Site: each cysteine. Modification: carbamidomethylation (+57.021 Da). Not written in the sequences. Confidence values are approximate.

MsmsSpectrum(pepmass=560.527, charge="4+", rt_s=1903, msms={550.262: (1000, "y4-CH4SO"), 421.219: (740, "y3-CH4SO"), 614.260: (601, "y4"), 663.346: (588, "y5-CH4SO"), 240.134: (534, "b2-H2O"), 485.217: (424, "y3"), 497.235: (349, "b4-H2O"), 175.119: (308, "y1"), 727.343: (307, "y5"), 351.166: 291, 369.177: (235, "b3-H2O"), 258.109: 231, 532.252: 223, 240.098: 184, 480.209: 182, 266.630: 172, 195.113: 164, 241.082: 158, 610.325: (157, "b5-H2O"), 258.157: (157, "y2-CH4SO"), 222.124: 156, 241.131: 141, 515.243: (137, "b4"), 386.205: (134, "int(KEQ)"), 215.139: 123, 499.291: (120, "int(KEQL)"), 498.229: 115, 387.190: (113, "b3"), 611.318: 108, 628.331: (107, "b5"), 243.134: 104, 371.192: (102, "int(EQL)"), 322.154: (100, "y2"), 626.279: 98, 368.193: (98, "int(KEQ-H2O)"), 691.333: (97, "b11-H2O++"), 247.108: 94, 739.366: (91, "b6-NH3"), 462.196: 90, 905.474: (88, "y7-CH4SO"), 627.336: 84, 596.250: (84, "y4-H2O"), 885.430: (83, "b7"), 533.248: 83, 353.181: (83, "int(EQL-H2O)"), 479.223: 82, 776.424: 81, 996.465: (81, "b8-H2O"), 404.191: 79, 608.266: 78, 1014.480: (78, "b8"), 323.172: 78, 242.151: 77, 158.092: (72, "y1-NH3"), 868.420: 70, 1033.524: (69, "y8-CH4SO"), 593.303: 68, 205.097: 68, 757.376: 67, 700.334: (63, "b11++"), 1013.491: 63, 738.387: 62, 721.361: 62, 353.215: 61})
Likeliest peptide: EKEQLQEEKQELLEYM(+15.99)R (confidence 0.99)
PTMs: oxidation on M16 | Formula: C95H155N25O35S | Monoisotopic mass: 2238.0838 Da | Cleavages seen: 11 of 16 | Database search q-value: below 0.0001 | From protein: Calcium-binding and coiled-coil domain-containing protein 1 (CALCOCO1, Q9P1Z2) | Organism: Homo sapiens | Neutral mass: 2238.079 Da | Residues whose order the peaks leave open: E1-E3, Q6-E7, K9-E11

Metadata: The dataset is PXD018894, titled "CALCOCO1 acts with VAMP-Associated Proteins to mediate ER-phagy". Derived from Homo sapiens. Experimental condition: strain: Flp-In T-REx HEK293; material: cell lysate; genotype: stable expression of EGFP-CALCOCO1; treatment: bait: EGFP-CALCOCO1; extract: GFP immunoprecipitate. Digestion of the proteins employed trypsin. Instrument used: Q Exactive. Fragmentation used: HCD.